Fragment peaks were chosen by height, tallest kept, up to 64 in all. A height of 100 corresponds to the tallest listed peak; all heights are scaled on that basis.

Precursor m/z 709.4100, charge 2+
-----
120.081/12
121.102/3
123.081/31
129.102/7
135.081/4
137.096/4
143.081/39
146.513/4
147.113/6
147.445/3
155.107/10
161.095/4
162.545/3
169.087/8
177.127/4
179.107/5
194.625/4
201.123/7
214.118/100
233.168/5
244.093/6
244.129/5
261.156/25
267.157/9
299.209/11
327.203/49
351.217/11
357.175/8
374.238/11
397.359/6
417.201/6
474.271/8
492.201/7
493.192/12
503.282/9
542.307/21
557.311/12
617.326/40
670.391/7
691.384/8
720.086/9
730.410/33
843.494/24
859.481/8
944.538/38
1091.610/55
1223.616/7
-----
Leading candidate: [Carbamyl]-VAIFTLINEINK [0.99]
PTMs: carbamylation on the N-terminus | Molecular formula: C65H108N16O19 | Monoisotopic mass: 1416.7977 Da | Precursor mass error: +5.5 ppm | Source protein: E3 ubiquitin-protein ligase TRIM33 (TRIM33, Q9UPN9) | Position in protein: 364-375 | Organism: Homo sapiens | Observed mass: 1416.805 Da | Order taken from the database: none
Annotation:
120.081,Imm-F
129.102,y1-H2O
143.081,b1
147.113,y1
214.118,b2
244.093,NE internal
244.129,y2-NH3
261.156,y2
299.209,a3
327.203,b3
357.175,INE internal
374.238,y3
474.271,b4
503.282,y4
557.311,b5-H2O
617.326,y5
670.391,b6-H2O
730.410,y6
843.494,y7
944.538,y8
1091.610,y9

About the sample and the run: Source organism: Homo sapiens. Experimental condition: run type: fraction series; strain: HEK293; material: cells; fraction: 04. enzyme=trypsin. Fragmented by HCD.